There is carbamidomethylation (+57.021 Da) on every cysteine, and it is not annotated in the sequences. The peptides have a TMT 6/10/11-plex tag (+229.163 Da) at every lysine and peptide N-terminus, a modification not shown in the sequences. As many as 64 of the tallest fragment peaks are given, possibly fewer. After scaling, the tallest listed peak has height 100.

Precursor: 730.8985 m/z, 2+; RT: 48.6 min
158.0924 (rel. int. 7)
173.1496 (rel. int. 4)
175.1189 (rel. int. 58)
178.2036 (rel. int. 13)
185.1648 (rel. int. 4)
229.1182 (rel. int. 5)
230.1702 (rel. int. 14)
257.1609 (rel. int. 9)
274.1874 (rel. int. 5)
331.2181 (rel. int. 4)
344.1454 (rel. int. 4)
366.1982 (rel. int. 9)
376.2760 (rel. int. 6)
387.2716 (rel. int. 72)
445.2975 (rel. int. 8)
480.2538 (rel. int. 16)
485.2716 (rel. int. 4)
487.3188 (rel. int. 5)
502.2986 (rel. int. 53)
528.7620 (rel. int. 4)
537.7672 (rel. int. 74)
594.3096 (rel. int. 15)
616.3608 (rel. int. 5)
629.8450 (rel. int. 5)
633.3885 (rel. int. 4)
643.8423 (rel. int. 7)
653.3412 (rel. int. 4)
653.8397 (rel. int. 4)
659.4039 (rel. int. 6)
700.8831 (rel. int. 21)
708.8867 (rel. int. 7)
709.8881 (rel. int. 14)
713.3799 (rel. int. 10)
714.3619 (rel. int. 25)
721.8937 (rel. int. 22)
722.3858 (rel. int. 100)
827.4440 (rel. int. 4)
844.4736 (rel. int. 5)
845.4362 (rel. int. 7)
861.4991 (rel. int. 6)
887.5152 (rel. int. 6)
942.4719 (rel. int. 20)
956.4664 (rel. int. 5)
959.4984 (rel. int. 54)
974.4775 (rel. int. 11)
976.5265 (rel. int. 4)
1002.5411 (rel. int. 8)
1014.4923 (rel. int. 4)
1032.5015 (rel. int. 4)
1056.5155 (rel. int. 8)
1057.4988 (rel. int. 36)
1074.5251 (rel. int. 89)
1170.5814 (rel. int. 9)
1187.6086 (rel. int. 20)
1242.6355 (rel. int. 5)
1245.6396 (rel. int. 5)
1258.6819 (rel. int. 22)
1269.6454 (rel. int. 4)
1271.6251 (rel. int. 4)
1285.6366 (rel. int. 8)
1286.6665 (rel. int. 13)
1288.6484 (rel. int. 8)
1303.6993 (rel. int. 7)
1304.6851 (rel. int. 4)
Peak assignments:
precursor-NH3^2+	722.39
b7	1074.53
b7^2+	537.77
y3	387.27
y1	175.12
b6	959.50
y4	502.30
b7-NH3	1057.50
b4-NH3	714.36
precursor-H2O^2+	721.89
b6-NH3	942.47
b8	1187.61
b6^2+	480.25
b8^2+	594.31
tag ion	230.17
y8	974.48
b4-H2O	713.38
y2-NH3	257.16
b8-NH3	1170.58
b7-H2O	1056.52
y7	845.44
b9^2+	643.84
y1-NH3	158.09
b2	487.32
y2	274.19
int. DL	229.12
b3	616.36
y8-H2O	956.47
b5	844.47
y4-NH3	485.27
b9-NH3	1269.65
int. DLD	344.15
b7-H2O^2+	528.76
b1	331.22
b5-NH3	827.44
Proposed peptides:
- TREDLDDLVR: 0.99
Modified residues: only the fixed ones
Elemental formula: C58[13C]4H106N17[15N]O22
Explained intensity: 78%
From protein: L-xylulose reductase (Dcxr, Q91X52)
Location: 40-49
Protein's organism: Mus musculus

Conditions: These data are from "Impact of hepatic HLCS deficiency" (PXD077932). The biological source of the sample is Mus musculus. Proteolytic enzyme: trypsin. Data were collected with HCD fragmentation on Orbitrap Fusion Lumos.